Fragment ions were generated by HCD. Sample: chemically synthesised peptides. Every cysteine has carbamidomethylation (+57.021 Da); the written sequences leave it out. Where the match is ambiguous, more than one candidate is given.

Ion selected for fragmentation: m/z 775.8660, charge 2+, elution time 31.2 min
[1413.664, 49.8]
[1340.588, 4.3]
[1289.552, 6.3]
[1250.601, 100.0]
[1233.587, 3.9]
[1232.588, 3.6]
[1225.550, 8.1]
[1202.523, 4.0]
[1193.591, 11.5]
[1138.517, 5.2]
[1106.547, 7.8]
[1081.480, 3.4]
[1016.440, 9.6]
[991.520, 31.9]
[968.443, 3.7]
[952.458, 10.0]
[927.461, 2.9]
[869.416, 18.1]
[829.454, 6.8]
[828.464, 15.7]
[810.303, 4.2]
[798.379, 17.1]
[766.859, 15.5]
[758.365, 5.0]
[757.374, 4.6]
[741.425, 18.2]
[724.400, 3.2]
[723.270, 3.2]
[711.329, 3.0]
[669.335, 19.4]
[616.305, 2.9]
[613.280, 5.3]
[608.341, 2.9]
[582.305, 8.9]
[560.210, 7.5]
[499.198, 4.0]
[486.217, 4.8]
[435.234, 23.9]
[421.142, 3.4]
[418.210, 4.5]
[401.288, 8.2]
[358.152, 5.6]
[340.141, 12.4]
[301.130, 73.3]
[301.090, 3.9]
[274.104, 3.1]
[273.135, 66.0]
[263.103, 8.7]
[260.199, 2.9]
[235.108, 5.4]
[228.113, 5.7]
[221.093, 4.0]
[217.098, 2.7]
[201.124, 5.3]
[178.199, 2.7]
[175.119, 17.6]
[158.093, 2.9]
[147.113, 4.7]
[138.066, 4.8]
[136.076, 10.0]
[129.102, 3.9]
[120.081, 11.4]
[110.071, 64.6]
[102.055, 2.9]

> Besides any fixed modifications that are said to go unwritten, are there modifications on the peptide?
No reportable modification.

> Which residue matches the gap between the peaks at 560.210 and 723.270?
The interval measures 163.060 and matches tyrosine (Y), residue mass 163.063.

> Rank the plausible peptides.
{"HYGSDYSPNELLR": "almost certain"}

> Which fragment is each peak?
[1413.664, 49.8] y12
[1340.588, 4.3] ?
[1289.552, 6.3] ?
[1250.601, 100.0] y11
[1233.587, 3.9] y11-H2O isotope
[1232.588, 3.6] y11-H2O
[1225.550, 8.1] ?
[1202.523, 4.0] ?
[1193.591, 11.5] y10
[1138.517, 5.2] ?
[1106.547, 7.8] y9
[1081.480, 3.4] ?
[1016.440, 9.6] ?
[991.520, 31.9] y8
[968.443, 3.7] ?
[952.458, 10.0] ?
[927.461, 2.9] ?
[869.416, 18.1] ?
[829.454, 6.8] ?
[828.464, 15.7] y7
[810.303, 4.2] b7
[798.379, 17.1] ?
[766.859, 15.5] precursor-H2O 2+
[758.365, 5.0] ?
[757.374, 4.6] ?
[741.425, 18.2] y6
[724.400, 3.2] y6-NH3
[723.270, 3.2] b6
[711.329, 3.0] ?
[669.335, 19.4] ?
[616.305, 2.9] ?
[613.280, 5.3] ?
[608.341, 2.9] ?
[582.305, 8.9] ?
[560.210, 7.5] b5
[499.198, 4.0] ?
[486.217, 4.8] ?
[435.234, 23.9] ?
[421.142, 3.4] ?
[418.210, 4.5] ?
[401.288, 8.2] y3
[358.152, 5.6] b3
[340.141, 12.4] b3-H2O
[301.130, 73.3] b2
[301.090, 3.9] ?
[274.104, 3.1] ?
[273.135, 66.0] a2
[263.103, 8.7] ?
[260.199, 2.9] ?
[235.108, 5.4] ?
[228.113, 5.7] ?
[221.093, 4.0] internal YG
[217.098, 2.7] ?
[201.124, 5.3] ?
[178.199, 2.7] ?
[175.119, 17.6] y1
[158.093, 2.9] y1-NH3
[147.113, 4.7] ?
[138.066, 4.8] ?
[136.076, 10.0] immonium Y
[129.102, 3.9] ?
[120.081, 11.4] ?
[110.071, 64.6] immonium H
[102.055, 2.9] immonium E

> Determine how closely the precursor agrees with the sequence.
Referenced to the computed m/z of 775.8653, the error is +0.9 ppm.

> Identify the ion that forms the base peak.
m/z 1250.601 is labelled y11, which refers to the last 11 residues (GSDYSPNELLR), charge 1+.

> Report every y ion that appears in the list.
y1, y3, y6, y7, y8, y9, y10, y11 and y12.

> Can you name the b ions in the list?
b2, b3, b5, b6 and b7.